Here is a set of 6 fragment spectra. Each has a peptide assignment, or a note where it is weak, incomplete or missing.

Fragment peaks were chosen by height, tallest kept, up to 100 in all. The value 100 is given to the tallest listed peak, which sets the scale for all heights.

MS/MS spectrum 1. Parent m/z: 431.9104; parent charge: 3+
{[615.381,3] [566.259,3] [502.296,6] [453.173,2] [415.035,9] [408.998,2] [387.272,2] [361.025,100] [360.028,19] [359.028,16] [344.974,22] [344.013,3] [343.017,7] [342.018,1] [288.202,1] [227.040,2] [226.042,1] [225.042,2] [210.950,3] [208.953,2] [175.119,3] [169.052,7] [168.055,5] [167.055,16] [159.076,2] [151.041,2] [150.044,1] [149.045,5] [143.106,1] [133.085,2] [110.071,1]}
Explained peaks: 110.071 [H immonium] | 159.076 [a2] | 175.119 [y1] | 288.202 [y2] | 387.272 [y3] | 453.173 [b4] | 502.296 [y4] | 566.259 [b5] | 615.381 [y5]
Plausible peptides:
#1 DAEHLIIDVIR 0.90
Chemical formula: C57H96N16O18
Neutral mass: 1292.709 Da

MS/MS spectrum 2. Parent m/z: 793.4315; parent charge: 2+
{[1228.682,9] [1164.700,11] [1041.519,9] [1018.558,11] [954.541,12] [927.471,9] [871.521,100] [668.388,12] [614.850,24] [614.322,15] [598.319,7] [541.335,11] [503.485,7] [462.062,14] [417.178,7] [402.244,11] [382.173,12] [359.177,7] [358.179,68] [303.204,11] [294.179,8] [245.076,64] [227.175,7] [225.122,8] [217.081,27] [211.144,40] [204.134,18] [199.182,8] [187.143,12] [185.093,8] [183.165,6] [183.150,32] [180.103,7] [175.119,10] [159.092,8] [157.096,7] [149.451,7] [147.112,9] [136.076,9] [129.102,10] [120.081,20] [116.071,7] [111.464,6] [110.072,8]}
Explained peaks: 129.102 [y1-H2O] | 147.112 [y1] | 204.134 [y2] | 217.081 [a2] | 245.076 [b2] | 303.204 [y3] | 358.179 [int(PLM[+15.9949])] | 614.850 [y12(2+)] | 871.521 [y9] | 1018.558 [y10] | 1164.700 [y12-CH4SO] | 1228.682 [y12]
Plausible peptides:
#1 DELPLM[+15.9949]PGLTSLVGK 0.99
Chemical formula: C70H120N16O23S
Neutral mass: 1584.848 Da

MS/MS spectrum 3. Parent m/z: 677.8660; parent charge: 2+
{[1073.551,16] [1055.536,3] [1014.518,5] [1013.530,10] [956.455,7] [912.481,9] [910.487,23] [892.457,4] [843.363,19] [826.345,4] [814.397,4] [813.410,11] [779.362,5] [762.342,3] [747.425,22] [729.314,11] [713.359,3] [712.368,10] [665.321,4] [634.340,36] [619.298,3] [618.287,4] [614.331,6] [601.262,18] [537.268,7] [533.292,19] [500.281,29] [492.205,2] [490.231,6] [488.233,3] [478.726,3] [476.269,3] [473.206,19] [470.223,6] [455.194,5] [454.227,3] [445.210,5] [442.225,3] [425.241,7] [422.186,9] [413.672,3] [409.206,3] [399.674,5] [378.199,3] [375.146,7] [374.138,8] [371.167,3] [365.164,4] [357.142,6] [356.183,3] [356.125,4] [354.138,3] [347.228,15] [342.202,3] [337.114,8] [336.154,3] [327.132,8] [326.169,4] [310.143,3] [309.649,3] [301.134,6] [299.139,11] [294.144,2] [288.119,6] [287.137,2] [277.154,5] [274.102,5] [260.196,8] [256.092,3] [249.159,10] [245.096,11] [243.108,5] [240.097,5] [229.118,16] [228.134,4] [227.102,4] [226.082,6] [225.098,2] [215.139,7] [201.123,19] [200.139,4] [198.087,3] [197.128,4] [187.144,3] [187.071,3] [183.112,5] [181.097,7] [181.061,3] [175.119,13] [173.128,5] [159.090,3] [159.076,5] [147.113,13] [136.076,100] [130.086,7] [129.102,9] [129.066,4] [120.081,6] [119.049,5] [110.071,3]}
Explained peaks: 175.119 [y1] | 201.123 [a2] | 229.118 [b2] | 342.202 [b3] | 425.241 [b4-H2O] | 500.281 [y4] | 712.368 [y6] | 813.410 [y7] | 912.481 [y8] | 1013.530 [y9]
Plausible peptides:
#1 DLITVTPDPIDR 0.99
Chemical formula: C59H99N15O21
Neutral mass: 1353.717 Da

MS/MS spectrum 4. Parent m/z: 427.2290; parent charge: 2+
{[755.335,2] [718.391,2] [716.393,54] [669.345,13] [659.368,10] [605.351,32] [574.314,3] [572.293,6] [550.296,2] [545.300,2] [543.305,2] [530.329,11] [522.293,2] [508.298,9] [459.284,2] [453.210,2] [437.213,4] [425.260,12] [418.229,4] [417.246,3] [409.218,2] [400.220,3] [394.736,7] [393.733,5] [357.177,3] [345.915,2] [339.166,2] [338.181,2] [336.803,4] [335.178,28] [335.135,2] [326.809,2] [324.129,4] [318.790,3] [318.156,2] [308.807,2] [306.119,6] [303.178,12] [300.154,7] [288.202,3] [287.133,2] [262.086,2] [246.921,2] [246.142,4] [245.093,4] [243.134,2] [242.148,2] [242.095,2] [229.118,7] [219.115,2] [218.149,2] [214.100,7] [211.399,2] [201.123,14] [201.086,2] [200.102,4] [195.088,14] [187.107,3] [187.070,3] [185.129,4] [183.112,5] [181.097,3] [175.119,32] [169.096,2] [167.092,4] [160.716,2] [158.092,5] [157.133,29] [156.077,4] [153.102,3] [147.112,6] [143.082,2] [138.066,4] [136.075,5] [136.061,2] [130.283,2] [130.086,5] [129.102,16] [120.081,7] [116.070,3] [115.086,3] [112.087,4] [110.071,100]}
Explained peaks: 110.071 [H immonium] | 112.087 [R-NH3 immonium] | 158.092 [y1-NH3] | 167.092 [a2] | 175.119 [y1] | 187.070 [int(GE)] | 195.088 [b2] | 243.134 [int(EL)] | 287.133 [y2-NH3] | 300.154 [int(GEL)] | 306.119 [b3-H2O] | 324.129 [b3] | 400.220 [y3-NH3] | 409.218 [a4] | 417.246 [y3] | 418.229 [parent-H2O(2+)] | 437.213 [b4] | 530.329 [y4] | 550.296 [b5] | 659.368 [y5] | 716.393 [y6]
Plausible peptides:
#1 HGELLER 0.80
#2 HGELELR 0.10
More than one peptide fits the precursor and some of the fragments.
Neutral mass: 852.443 Da

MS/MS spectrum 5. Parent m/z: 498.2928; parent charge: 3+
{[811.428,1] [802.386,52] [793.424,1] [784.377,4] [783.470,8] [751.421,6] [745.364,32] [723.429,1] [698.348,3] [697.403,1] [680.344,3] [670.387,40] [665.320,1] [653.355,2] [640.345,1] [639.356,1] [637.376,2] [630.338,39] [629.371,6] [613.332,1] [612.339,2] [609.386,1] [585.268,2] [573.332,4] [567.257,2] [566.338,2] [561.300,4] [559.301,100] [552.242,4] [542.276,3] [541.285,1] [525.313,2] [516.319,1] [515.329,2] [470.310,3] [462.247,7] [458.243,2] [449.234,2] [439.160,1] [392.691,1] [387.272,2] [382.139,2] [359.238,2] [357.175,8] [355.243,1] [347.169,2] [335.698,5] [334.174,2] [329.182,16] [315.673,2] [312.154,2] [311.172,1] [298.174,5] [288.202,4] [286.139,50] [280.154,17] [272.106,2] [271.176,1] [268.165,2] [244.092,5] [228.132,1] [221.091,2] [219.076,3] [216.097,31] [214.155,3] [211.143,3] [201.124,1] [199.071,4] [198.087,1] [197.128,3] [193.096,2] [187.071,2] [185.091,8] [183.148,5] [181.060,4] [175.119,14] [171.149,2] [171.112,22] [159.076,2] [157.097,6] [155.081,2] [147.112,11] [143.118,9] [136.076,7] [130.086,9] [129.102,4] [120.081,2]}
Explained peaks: 171.149 [a2] | 175.119 [y1] | 271.176 [y2-NH3] | 288.202 [y2] | 355.243 [b3] | 387.272 [y3] | 515.329 [y4] | 561.300 [y10-NH3(2+)] | 566.338 [b5] | 609.386 [a6] | 629.371 [y5] | 637.376 [b6] | 639.356 [y11-NH3(2+)] | 697.403 [y12(2+)] | 723.429 [a7] | 751.421 [b7]
Plausible peptides:
#1 VVRPNANINQVLR 0.90
Chemical formula: C64H113N23O18
Neutral mass: 1491.857 Da

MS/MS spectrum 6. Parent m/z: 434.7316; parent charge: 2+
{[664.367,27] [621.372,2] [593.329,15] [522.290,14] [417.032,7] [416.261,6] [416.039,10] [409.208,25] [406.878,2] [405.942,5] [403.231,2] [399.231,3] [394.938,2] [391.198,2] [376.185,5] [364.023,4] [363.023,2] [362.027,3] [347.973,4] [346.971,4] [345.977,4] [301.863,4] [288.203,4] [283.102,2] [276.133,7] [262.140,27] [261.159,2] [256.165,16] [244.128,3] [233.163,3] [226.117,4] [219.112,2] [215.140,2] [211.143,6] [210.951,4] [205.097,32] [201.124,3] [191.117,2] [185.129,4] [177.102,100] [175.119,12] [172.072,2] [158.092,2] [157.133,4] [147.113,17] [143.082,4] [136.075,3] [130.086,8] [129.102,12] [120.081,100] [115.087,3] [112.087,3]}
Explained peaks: 115.087 [int(AA-CO)] | 120.081 [F immonium] | 129.102 [y1-H2O] | 130.086 [y1-NH3] | 143.082 [int(AA)] | 147.113 [y1] | 157.133 [int(AL-CO)] | 177.102 [a2] | 185.129 [int(AL)] | 191.117 [int(FA-CO)] | 205.097 [b2] | 219.112 [int(FA)] | 233.163 [int(LF-CO)] | 244.128 [y2-H2O] | 256.165 [int(AAL)] | 261.159 [int(LF)] | 262.140 [y2] | 276.133 [b3] | 376.185 [int(LFD)] | 391.198 [y3-H2O] | 403.231 [int(FAAL)] | 409.208 [y3] | 522.290 [y4] | 593.329 [y5] | 664.367 [y6]
Plausible peptides:
#1 GFAALFDK 0.99
Chemical formula: C42H61N9O11
Neutral mass: 867.449 Da

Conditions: The digestion used trypsin. How were the spectra acquired? On Q Exactive, using HCD.